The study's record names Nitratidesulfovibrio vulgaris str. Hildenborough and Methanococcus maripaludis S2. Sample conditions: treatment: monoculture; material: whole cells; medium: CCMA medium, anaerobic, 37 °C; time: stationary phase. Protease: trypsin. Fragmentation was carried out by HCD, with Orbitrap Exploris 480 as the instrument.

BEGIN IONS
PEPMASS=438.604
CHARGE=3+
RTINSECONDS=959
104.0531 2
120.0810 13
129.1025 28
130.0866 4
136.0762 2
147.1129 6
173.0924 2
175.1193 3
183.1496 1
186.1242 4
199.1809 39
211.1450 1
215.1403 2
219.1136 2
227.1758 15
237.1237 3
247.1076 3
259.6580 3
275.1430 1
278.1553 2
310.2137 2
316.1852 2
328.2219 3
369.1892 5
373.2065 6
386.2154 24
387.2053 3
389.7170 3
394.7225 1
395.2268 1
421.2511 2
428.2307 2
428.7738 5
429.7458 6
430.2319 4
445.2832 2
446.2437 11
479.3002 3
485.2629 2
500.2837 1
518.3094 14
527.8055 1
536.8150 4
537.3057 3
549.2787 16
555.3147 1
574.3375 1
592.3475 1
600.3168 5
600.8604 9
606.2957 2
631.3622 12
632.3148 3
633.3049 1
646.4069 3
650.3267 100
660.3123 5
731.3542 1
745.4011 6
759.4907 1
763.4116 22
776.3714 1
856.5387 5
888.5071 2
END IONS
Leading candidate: IKDTPIKPVFR (prob. 50%) / IKDTPLKPVFR (prob. 50%)
These differ only by I and L, which have the same mass.
Peak identities (best match):
y1 +R: 175.1193
y3 +VF: 421.2511
y4 +P: 518.3094
y4²⁺: 259.6580
y5 +K: 646.4069
y6 +I: 759.4907
y7 +P: 856.5387
y7²⁺: 428.7738
y8²⁺ +T: 479.3002
y9²⁺ +D: 536.8150
y10²⁺ +K: 600.8604
b5: 555.3147
y9-H2O²⁺: 527.8055
y10-NH3²⁺: 592.3475
b5-H2O: 537.3057
imm. F: 120.0810